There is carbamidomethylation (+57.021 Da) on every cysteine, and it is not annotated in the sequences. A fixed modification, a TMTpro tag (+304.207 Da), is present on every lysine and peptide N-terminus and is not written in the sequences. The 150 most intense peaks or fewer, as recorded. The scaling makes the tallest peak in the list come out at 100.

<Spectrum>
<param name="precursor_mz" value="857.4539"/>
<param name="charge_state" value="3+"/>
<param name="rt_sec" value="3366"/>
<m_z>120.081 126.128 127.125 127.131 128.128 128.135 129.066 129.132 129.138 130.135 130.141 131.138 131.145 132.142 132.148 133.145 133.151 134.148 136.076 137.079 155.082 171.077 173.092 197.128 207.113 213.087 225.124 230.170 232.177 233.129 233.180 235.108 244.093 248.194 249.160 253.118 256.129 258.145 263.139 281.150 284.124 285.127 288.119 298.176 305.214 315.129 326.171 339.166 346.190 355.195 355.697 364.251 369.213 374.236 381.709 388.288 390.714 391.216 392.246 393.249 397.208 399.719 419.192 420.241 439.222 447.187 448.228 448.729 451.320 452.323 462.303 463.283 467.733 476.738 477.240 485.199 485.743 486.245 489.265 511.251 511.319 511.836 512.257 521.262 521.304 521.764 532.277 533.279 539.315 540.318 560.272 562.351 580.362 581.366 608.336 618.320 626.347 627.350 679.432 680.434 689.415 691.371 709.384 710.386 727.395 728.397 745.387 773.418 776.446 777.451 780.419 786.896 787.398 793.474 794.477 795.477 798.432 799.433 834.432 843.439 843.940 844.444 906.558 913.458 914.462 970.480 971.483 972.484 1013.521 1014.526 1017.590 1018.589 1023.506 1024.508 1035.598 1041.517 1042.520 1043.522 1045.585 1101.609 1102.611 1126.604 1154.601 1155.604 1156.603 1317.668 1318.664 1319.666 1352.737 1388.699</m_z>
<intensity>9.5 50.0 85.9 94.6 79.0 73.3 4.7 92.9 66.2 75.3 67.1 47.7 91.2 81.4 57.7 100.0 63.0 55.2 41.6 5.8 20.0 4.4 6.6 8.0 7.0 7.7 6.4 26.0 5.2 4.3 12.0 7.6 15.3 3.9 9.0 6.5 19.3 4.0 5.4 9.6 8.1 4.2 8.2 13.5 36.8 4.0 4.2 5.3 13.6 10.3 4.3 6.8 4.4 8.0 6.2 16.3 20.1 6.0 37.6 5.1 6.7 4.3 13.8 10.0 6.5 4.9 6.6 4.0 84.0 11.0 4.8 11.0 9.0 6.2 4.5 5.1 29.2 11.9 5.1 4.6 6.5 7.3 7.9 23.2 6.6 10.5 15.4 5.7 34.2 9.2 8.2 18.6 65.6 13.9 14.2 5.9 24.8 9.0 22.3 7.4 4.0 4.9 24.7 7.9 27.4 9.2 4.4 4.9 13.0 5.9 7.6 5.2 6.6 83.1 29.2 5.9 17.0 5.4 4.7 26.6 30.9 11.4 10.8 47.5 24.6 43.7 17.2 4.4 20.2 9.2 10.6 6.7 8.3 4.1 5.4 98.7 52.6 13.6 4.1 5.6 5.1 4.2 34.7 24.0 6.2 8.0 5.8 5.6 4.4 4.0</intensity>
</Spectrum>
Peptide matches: {"SFSTADGAIYAM(+15.99)EINVEK": "probable"}
Elemental formula: C101[13C]14H182N22[15N]4O37S
Calculated monoisotopic mass: 2569.3231 Da
Backbone bonds with an ion: 17 of 17
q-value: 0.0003
From protein: Paralemmin A kinase anchor protein (Pakap, A0A8I6A5A3)
Position in protein: 127-144
Organism: Rattus norvegicus
Neutral mass: 2569.340 Da
Order not fixed by the main ion series: none
Interpreted peaks: 451.320 y1 +K | 580.362 y2 +E | 679.432 y3 +V | 793.474 y4 +N | 906.558 y5 +I | 1035.598 y6 +E | 392.246 b1 +S | 539.315 b2 +F | 626.347 b3 +S | 727.395 b4 +T | 798.432 b5 +A | 913.458 b6 +D | 970.480 b7 +G | 1041.517 b8 +A | 1154.601 b9 +I | 1317.668 b10 +Y | 1388.699 b11 +A | 562.351 y2-18 | 776.446 y4-17 | 1017.590 y6-18 | 1352.737 y9-64 | 521.304 b2-18 | 608.336 b3-18 | 709.384 b4-18 | 780.419 b5-18 | 1023.506 b8-18 | 364.251 a1 | 511.319 a2 | 1013.521 a8 | 1126.604 a9 | 129.066 int GA | 155.082 int TA-18 | 173.092 int TA | 207.113 int FS-28 | 235.108 int FS | 244.093 int ADG | 288.119 int TAD | 315.129 int ADGA | 120.081 F immonium | 136.076 Y immonium | 305.214 cleaved tag | 126.128 reporter ion | 127.125 reporter ion | 127.131 reporter ion | 128.128 reporter ion | 128.135 reporter ion | 129.132 reporter ion | 129.138 reporter ion | 130.135 reporter ion | 130.141 reporter ion | 131.138 reporter ion | 131.145 reporter ion | 132.142 reporter ion | 132.148 reporter ion | 133.145 reporter ion | 133.151 reporter ion | 134.148 reporter ion | 137.079 Y immonium 13C | 393.249 b1 13C | 452.323 y1 13C | 540.318 b2 13C | 581.366 y2 13C | 627.350 b3 13C | 680.434 y3 13C | 710.386 b4-18 13C | 728.397 b4 13C | 777.451 y4-17 13C | 794.477 y4 13C | 795.477 y4 13C2 | 799.433 b5 13C | 914.462 b6 13C | 971.483 b7 13C | 972.484 b7 13C2 | 1014.526 a8 13C | 1018.589 y6-18 13C | 1024.508 b8-18 13C | 1042.520 b8 13C | 1043.522 b8 13C2 | 1155.604 b9 13C | 1156.603 b9 13C2 | 1318.664 b10 13C | 1319.666 b10 13C2

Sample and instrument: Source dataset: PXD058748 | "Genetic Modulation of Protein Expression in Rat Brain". Sample: Rattus norvegicus. Sample conditions: material: whole brain. Digestion was done with trypsin. Mass spectrometer Orbitrap Fusion, fragmentation HCD.